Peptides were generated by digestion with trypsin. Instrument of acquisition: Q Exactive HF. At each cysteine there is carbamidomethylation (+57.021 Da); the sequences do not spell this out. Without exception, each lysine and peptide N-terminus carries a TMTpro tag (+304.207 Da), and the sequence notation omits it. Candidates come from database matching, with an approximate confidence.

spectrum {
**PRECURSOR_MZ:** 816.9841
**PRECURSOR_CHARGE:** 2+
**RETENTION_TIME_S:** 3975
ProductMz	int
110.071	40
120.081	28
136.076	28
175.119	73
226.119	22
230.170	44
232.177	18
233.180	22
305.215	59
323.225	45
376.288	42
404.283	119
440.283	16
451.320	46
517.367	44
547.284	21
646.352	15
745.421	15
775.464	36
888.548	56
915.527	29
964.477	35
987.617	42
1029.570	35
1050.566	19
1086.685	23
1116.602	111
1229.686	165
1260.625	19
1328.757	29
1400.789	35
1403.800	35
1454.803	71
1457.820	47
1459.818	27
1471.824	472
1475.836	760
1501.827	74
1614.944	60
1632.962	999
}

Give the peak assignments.
ion	m/z
y1	175.12
cleaved tag	305.22
a1	376.29
b1	404.28
b2	517.37
y5	547.28
y6	646.35
y7	745.42
b5	775.46
b6	888.55
y9	915.53
b7	987.62
y10	1029.57
b8	1086.69
y11	1116.60
y12	1229.69
precursor	1632.96

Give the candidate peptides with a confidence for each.
VISNGLVVSGVER
Estimated probability: 0.99

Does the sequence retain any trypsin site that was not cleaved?
None were missed.